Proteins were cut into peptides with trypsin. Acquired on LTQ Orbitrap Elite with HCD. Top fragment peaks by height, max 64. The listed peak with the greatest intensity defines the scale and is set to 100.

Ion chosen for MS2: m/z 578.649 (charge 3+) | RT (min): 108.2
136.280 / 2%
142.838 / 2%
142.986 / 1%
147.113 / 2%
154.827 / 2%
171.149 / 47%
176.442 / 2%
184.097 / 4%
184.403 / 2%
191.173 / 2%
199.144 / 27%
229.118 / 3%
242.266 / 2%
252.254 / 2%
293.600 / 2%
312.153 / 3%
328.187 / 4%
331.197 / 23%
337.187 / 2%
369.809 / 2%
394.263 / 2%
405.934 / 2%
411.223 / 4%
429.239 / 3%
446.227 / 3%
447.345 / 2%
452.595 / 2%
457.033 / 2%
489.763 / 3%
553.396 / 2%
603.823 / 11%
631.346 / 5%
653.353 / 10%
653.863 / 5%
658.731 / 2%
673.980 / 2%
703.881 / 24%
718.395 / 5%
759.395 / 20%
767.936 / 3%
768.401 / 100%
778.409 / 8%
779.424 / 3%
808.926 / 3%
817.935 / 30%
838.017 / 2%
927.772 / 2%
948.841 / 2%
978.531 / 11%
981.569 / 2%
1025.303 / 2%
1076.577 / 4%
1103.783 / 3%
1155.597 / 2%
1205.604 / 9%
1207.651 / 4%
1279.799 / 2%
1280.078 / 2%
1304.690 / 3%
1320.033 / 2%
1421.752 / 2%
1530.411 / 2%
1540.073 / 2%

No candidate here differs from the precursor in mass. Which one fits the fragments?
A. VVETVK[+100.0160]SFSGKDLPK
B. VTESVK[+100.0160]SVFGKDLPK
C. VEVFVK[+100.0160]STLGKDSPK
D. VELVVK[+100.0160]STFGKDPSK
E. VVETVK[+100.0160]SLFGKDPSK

Final answer: E, VVETVK[+100.0160]SLFGKDPSK.

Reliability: very strong
Peak assignments: 147.113 y1 | 171.149 a2 | 199.144 b2 | 229.118 VE internal | 328.187 b3 | 331.197 y3 | 411.223 b4-H2O | 429.239 b4 | 446.227 y4 | 489.763 y9^2 | 603.823 y10^2 | 631.346 y6 | 653.353 y11^2 | 703.881 y12^2 | 759.395 y13-H2O^2 | 768.401 y13^2 | 778.409 y7 | 808.926 y14-H2O^2 | 817.935 y14^2 | 978.531 y9